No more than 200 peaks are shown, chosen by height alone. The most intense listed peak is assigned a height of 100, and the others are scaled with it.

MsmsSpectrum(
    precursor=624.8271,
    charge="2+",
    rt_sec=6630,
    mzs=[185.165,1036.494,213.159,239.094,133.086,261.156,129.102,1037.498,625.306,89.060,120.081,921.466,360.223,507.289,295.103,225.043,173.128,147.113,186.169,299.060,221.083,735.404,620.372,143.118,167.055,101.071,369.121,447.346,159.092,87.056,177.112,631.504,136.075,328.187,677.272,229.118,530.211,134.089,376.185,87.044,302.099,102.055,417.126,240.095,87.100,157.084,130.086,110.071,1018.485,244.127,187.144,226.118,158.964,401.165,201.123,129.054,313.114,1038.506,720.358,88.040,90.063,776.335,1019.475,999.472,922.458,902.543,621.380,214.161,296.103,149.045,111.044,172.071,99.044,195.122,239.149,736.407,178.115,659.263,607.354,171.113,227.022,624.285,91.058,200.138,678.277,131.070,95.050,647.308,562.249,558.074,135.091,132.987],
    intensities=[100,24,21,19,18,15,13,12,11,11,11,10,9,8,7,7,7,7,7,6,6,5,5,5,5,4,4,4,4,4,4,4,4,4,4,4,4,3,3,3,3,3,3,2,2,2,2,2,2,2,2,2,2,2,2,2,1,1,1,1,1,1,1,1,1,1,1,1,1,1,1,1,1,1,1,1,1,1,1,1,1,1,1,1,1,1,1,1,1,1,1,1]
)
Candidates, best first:
  VIDGEDLFVNK | 99%
Error: -0.1 ppm | Explained intensity: 59% | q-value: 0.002 | Order not shown by the fragments: V1-I2, G4-E5
Fragment matches: y1 +K = 147.113; y2 +N = 261.156; y3 +V = 360.223; y4 +F = 507.289; y5 +L = 620.372; y6 +D = 735.404; y8 +GE = 921.466; y9 +D = 1036.494; b2 +VI = 213.159; b3 +D = 328.187; y1-18 = 129.102; y1-17 = 130.086; y2-17 = 244.127; y9-18 = 1018.485; y9-17 = 1019.475; a2 = 185.165; int. ID-28 = 201.123; int. ID = 229.118; int. DGE = 302.099; int. DLF = 376.185; int. DGED = 417.126; immonium N = 87.056; immonium D = 88.040; immonium E = 102.055; immonium F = 120.081; a2 M+1 = 186.169; b2 M+1 = 214.161; y5 M+1 = 621.380; y6 M+1 = 736.407; y9 M+1 = 1037.498; y9 M+2 = 1038.506

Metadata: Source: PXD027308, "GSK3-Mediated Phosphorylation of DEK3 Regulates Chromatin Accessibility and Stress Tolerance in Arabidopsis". The sample was obtained from Arabidopsis thaliana. The digestion used trypsin. Instrument and fragmentation method: Q Exactive, HCD.